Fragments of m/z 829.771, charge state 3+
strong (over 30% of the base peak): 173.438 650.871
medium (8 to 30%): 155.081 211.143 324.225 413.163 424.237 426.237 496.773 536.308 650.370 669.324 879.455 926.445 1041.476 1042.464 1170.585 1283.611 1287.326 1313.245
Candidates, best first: {"(+26.02)-AGEEKQPIILVNKDGITEESYK": "40%", "none of these": "60%"}
Precursor neutral mass: 2486.291 Da
Annotation: 926.45 [y8] | 1041.48 [y9] | 1283.61 [y11] | 155.08 [b2] | 413.16 [b4] | 669.32 [b6] | 879.46 [b8] | 496.77 [b9 2+] | 650.87 [b12-H2O 2+] | 211.14 [int(PI)] | 324.23 [int(PII)]

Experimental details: The sample comes from Clostridioides difficile 630. Conditions of this sample: strain: 630; material: cell lysate; extract: RNA-bait pull-down eluate (streptavidin beads). Protease used: trypsin. Measured on Orbitrap Fusion (HCD).